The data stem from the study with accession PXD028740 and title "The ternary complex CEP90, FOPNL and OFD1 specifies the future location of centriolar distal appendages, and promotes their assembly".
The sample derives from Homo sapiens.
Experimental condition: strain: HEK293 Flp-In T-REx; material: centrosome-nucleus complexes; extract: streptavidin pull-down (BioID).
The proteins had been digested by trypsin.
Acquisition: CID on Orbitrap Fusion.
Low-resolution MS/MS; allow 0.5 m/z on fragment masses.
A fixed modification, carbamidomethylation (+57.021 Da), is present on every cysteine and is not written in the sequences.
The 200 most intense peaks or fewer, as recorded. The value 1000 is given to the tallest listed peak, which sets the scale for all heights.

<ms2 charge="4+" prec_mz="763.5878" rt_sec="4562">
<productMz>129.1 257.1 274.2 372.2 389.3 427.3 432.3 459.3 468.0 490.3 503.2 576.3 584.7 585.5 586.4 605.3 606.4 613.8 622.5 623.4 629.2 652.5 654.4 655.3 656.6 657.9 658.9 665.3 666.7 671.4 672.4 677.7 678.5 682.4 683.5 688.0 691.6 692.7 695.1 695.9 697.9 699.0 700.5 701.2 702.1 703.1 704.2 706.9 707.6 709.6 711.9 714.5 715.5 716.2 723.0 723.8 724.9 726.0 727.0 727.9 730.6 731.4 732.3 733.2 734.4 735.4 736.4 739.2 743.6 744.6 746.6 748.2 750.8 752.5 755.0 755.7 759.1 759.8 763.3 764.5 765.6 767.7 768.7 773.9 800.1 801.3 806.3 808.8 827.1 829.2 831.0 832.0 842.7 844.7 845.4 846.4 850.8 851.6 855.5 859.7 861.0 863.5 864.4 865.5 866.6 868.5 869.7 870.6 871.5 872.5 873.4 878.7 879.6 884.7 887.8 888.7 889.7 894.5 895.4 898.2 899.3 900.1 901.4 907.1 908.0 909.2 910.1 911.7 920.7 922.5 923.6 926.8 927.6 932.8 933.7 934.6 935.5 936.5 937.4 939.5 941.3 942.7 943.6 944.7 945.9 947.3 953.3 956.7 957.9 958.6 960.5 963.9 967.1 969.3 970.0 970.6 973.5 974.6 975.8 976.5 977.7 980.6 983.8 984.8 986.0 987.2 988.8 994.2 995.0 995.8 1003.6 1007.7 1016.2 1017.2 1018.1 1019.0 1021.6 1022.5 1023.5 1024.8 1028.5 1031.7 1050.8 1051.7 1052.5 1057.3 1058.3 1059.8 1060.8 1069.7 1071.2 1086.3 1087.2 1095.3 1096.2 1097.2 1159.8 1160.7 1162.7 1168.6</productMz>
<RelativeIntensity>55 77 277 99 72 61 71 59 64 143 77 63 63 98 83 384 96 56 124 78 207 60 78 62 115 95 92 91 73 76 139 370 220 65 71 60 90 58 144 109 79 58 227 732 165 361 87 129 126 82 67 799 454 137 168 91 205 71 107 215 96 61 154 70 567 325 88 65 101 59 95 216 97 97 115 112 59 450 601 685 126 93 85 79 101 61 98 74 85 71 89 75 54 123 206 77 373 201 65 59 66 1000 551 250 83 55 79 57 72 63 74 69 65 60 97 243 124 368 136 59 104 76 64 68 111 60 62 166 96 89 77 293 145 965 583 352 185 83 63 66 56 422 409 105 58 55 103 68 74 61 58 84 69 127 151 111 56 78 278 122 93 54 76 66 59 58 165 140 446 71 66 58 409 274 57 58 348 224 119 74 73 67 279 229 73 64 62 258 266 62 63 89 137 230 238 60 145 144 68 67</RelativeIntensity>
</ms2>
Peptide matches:
#1 AGQDMGLEHGFEKPLDSAM(ox)SAEEDTDVR (0.65)
#2 AGQDM(ox)GLEHGFEKPLDSAMSAEEDTDVR (0.30)
Source protein: M-phase phosphoprotein 8 (MPHOSPH8, Q99549)
Protein positions: 300-327
Fragment annotation (first sequence): b2+ (129.1), b3+ (257.1), y2+ (274.2), b4+ (372.2), y3+ (389.3), y4+ (490.3), b5+ (503.2), y5+ (605.3), y5+ isotope (606.4), b19+++ (677.7), y6+ (734.4), y6+ isotope (735.4), y7-H2O+ (845.4), y23+++ (850.8), y7+ (863.5), y7+ isotope (864.4), b9-NH3+ (922.5), y25+++ (932.8), b9+ (939.5), b18++ (942.7), b19++ (1016.2), y9+ (1021.6), y9+ isotope (1022.5), b20++ (1059.8), b21++ (1095.3), b22++ (1159.8), y10+ (1168.6)